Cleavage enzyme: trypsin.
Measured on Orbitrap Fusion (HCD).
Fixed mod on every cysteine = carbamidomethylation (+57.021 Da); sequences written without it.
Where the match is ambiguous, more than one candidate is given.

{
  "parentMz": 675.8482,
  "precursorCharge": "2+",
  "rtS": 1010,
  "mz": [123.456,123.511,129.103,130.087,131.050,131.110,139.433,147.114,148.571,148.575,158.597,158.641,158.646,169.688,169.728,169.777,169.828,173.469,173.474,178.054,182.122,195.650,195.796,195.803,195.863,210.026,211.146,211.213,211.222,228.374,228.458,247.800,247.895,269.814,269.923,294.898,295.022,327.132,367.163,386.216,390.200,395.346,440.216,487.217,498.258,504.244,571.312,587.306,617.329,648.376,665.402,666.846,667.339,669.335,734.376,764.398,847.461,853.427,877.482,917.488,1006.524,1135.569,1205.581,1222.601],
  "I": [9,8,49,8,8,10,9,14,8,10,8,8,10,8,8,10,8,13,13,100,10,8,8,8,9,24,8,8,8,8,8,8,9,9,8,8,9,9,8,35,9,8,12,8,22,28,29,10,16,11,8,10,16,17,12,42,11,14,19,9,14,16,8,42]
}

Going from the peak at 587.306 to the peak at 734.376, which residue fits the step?
For a gap of 147.070, the match is phenylalanine (F), with residue mass 147.068.

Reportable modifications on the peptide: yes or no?
Nope.

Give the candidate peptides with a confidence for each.
KSEEIFINNEK
ID confidence: firm

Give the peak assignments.
y1-H2O = 129.103, y10 = 1222.601, y6 = 764.398, y4 = 504.244, y7 = 877.482, y9 = 1135.569, y5 = 617.329, precursor-NH3++ = 667.339, y8 = 1006.524, y1 = 147.114, b6 = 734.376, b7 = 847.461, b5 = 587.306, precursor-H2O++ = 666.846, y3 = 390.200, y4-NH3 = 487.217, y10-NH3 = 1205.581, y1-NH3 = 130.087

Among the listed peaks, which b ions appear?
b5, b6 and b7.

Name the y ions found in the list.
y1, y3, y4, y5, y6, y7, y8, y9 and y10.

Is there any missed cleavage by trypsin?
1, namely after K1.